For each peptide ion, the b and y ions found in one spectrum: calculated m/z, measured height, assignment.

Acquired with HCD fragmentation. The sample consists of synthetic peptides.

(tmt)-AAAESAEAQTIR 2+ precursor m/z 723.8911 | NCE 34
175.119 969 y1
288.203 190 y2
301.207 839 b1
372.244 749 b2
443.282 430 b3
517.309 130 y4
572.324 559 b4
588.346 759 y5
659.356 240 b5
730.393 440 b6
859.436 999 b7
875.458 699 y8
930.473 549 b8
1004.501 390 y9
1058.532 350 b9
1075.538 509 y10
1146.575 869 y11
1159.579 290 b10
1272.663 180 b11

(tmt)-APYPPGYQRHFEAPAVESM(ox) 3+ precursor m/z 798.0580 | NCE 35
166.053 909 y1
253.085 999 y2
301.207 909 b1
382.128 60 y3
398.260 100 b2
481.196 40 y4
561.323 759 b3
630.340 130 b9²⁺
649.286 110 y6
658.376 20 b4
698.870 180 b10²⁺
720.323 20 y7
772.404 120 b11²⁺
812.450 40 b6
836.925 589 b12²⁺
872.444 649 b13²⁺
920.970 180 b14²⁺
956.489 549 b15²⁺
975.514 20 b7
1006.023 180 b16²⁺
1070.544 180 b17²⁺
1103.572 10 b8
1114.060 10 b18²⁺
1259.673 20 b9

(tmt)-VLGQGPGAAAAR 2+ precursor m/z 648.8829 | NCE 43
175.119 759 y1
246.156 90 y2
317.193 90 y3
329.239 999 b1
388.230 110 y4
428.225 10 y10²⁺
442.323 330 b2
459.267 50 y5
499.344 250 b3
516.289 30 y6
613.342 180 y7
627.403 320 b4
670.363 250 y8
684.424 470 b5
798.422 70 y9
838.498 130 b7
855.443 320 y10
909.536 100 b8
968.527 380 y11
980.573 70 b9
1051.610 30 b10

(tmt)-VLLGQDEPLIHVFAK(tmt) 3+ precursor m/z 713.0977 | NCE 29
329.239 50 b1
376.276 130 y1
415.758 500 y5²⁺
442.323 60 b2
447.313 230 y2
472.300 120 y6²⁺
555.407 100 b3
577.368 350 y8²⁺
594.381 889 y3
641.890 240 y9²⁺
693.450 480 y4
722.922 999 b11²⁺
740.487 60 b5
772.456 599 b12²⁺
791.943 60 y12²⁺
830.509 410 y5
845.990 170 b13²⁺
848.485 50 y13²⁺
855.514 280 b6
881.509 70 b14²⁺
905.027 100 y14²⁺
943.593 60 y6
984.556 490 b7
1056.677 10 y7
1081.609 20 b8
1194.693 230 b9
1307.777 350 b10

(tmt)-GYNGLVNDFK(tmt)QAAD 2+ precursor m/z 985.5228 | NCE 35
287.192 550 b1
450.255 539 b2
564.298 528 b3
621.319 595 b4
734.403 999 b5
761.435 494 y5
783.938 629 b10²⁺
833.472 629 b6
847.967 730 b11²⁺
883.486 561 b12²⁺
908.504 954 y6
919.004 348 b13²⁺
947.515 213 b7
1023.531 225 y7
1062.542 988 b8
1137.574 359 y8
1236.642 202 y9
1406.748 292 y11